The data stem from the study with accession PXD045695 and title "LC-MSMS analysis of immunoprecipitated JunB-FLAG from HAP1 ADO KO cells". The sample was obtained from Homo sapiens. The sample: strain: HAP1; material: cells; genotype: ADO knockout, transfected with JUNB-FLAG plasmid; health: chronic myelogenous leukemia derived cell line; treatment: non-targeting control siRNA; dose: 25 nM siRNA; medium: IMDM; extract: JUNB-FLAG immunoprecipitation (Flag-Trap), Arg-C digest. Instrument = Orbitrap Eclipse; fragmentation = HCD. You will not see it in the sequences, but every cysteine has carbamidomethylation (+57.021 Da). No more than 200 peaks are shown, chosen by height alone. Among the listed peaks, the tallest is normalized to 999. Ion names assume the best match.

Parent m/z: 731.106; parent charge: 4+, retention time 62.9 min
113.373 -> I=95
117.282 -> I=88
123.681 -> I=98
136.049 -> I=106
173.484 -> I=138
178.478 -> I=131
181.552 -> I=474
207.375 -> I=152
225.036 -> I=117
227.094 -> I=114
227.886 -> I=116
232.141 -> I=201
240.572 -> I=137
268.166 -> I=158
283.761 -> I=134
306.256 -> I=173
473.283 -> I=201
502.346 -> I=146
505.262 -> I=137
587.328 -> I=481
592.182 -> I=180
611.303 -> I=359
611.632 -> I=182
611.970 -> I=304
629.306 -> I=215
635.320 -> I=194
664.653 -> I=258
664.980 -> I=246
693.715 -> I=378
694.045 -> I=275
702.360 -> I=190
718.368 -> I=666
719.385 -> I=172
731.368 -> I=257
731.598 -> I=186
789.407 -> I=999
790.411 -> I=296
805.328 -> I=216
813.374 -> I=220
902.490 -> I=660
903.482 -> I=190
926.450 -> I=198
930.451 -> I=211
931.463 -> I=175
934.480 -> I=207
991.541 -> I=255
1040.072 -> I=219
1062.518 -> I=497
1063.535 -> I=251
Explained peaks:
| m/z | ion |
|---|---|
| 232.141 | y2 |
| 268.166 | b3 |
| 473.283 | y4 |
| 587.328 | y5 |
| 718.368 | y6 |
| 789.407 | y7 |
| 790.411 | y7 isotope |
| 902.490 | y8 |
| 930.451 | b15++ |
| 1062.518 | y9 |
Assignment: IGPKEDFFHCLKCNLCLAMNLQGR
Estimated probability: 90%
Alternative assignments: none in contention
Mods: only the fixed ones
Chemical formula: C126H201N37O35S4
Backbone bonds with an ion: 8 of 23
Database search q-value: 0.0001
Organism: Homo sapiens